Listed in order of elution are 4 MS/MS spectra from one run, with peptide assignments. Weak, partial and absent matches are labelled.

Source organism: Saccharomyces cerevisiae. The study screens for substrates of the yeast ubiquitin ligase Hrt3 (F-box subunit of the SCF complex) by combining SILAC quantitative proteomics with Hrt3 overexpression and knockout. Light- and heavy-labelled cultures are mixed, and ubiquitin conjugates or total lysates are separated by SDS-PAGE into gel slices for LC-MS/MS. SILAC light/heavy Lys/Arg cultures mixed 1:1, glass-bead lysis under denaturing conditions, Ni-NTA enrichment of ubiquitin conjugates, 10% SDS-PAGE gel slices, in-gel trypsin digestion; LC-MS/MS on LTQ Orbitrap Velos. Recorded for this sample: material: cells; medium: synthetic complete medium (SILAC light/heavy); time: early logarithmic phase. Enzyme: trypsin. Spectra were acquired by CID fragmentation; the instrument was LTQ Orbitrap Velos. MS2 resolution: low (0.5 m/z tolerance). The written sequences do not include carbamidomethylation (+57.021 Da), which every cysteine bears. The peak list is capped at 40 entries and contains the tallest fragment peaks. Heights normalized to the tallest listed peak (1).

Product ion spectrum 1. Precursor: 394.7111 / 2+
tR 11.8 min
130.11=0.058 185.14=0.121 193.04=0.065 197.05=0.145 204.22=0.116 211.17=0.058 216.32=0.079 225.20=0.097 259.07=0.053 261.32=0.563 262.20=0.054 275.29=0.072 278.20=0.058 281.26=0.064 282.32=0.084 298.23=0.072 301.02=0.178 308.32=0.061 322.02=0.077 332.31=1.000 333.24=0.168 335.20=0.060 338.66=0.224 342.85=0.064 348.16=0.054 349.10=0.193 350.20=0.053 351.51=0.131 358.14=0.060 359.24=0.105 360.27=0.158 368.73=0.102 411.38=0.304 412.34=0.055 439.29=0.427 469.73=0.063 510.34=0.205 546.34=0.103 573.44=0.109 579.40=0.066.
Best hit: EIDVAGGK
Confidence in the match: very likely
Bonds covered: 5 of 7
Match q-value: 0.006
Interpreted peaks: y1-NH3 130.11 | y2 204.22 | y5++ 216.32 | b2-H2O 225.20 | y3 261.32 | y4 332.31 | b3 358.14 | b4-H2O 439.29 | b5-H2O 510.34 | y6 546.34

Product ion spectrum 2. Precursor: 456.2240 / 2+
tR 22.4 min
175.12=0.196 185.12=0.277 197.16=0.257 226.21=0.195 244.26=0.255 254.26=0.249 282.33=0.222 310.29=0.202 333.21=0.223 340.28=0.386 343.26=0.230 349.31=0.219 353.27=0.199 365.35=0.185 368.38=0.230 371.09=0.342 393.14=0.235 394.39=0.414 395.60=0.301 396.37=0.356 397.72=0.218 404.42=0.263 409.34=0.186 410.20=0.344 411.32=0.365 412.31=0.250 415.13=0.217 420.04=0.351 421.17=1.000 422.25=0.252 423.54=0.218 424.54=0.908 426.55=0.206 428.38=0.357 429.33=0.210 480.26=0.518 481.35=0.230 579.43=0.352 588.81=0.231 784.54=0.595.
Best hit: no peptide assigned

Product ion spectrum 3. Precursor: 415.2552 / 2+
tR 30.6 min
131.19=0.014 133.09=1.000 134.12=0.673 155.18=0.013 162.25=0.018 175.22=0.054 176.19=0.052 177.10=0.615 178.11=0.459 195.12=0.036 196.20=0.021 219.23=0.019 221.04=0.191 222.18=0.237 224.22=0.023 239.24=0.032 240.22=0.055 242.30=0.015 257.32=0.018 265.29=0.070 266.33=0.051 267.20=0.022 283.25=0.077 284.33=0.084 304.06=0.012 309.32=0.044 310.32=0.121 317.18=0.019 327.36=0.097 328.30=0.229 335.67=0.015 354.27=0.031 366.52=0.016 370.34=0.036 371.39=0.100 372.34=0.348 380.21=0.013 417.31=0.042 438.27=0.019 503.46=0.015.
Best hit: no confident match

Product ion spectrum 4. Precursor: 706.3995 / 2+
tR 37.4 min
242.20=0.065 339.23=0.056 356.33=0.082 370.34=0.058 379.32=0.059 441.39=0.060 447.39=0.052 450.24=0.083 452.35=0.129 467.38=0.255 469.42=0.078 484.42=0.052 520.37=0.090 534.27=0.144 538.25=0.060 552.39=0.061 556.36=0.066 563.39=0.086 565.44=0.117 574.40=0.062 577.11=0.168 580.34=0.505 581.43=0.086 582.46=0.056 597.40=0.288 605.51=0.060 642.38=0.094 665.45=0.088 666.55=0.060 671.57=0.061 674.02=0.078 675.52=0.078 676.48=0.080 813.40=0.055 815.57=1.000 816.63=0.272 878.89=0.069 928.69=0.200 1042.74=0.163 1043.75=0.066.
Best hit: no confident match